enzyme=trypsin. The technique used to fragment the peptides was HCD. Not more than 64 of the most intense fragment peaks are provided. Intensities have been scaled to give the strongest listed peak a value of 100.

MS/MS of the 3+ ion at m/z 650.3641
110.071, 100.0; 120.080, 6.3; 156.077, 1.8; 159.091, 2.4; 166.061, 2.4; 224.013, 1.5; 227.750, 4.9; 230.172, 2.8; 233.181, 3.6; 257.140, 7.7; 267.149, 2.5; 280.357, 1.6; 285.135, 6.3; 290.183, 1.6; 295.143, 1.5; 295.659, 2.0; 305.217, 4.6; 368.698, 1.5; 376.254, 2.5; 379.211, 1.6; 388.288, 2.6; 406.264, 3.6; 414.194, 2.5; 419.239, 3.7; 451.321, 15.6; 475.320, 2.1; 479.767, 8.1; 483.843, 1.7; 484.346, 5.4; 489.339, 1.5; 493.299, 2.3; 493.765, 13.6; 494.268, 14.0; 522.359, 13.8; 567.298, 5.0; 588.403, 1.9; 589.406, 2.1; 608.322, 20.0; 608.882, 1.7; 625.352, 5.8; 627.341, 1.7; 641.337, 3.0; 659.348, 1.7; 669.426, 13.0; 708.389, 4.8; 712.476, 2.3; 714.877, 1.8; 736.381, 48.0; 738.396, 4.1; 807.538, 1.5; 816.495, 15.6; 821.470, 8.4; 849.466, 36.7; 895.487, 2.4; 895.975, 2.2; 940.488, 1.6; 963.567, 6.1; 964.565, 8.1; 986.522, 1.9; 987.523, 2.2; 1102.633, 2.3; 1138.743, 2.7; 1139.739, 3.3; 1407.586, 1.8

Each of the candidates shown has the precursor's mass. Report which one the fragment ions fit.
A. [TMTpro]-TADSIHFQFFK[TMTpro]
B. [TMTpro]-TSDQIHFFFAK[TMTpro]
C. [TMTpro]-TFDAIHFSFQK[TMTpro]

Answer: B, [TMTpro]-TSDQIHFFFAK[TMTpro].

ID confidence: high
Identified fragments:
y1: 451.321
y2: 522.359
y3: 669.426
y4: 816.495
y5: 963.567
b1: 406.264
b2: 493.299
b3: 608.322
b4: 736.381
b5: 849.466
b6: 986.522
b6^2+: 493.765
b7^2+: 567.298
a4: 708.389
a5: 821.470
int. HF-CO: 257.140
int. FF-CO: 267.149
int. HF: 285.135
int. FF: 295.143
int. QIH: 379.211
imm H: 110.071
imm F: 120.080
tag ion: 305.217
b6^2+ 13C: 494.268
b6 13C: 987.523